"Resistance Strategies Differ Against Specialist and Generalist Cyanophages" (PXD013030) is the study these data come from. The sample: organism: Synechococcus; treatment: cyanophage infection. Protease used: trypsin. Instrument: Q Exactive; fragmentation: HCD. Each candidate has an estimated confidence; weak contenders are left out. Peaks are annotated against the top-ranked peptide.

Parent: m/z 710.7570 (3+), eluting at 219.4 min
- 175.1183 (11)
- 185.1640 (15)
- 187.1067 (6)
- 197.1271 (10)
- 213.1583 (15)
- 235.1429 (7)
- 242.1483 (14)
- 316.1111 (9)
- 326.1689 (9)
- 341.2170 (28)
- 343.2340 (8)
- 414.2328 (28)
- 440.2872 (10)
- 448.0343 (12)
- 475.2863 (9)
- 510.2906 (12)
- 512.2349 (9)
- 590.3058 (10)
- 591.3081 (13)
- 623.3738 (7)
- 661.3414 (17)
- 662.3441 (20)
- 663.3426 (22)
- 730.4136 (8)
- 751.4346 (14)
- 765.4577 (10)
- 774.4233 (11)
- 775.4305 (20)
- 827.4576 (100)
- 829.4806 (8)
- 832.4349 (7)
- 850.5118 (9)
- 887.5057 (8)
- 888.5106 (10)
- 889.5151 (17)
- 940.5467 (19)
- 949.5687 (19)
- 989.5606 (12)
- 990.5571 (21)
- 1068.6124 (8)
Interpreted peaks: y3 +PVK 343.2340; y7 730.4136; y8 +P 827.4576; y8++ 414.2328; y9 +L 940.5467; y10 +Q 1068.6124; b2 +VL 213.1583; b3 +Q 341.2170; b4 +V 440.2872; b7 +PVE 765.4577; b9 +LA 949.5687; a2 185.1640; internal VP 197.1271; internal LQ 242.1483; internal PVE 326.1689; internal PVELA 510.2906; internal PVELAL 623.3738
Peptide call: VLQVPVELALQLPGQTTPVK, 99%
Formula: C98H168N24O28 | Matched intensity: 53% | Precursor neutral mass: 2129.249 Da | Residues whose order the peaks leave open: V1-L2, P5-E7, L8-A9, G14-T17, P18-K20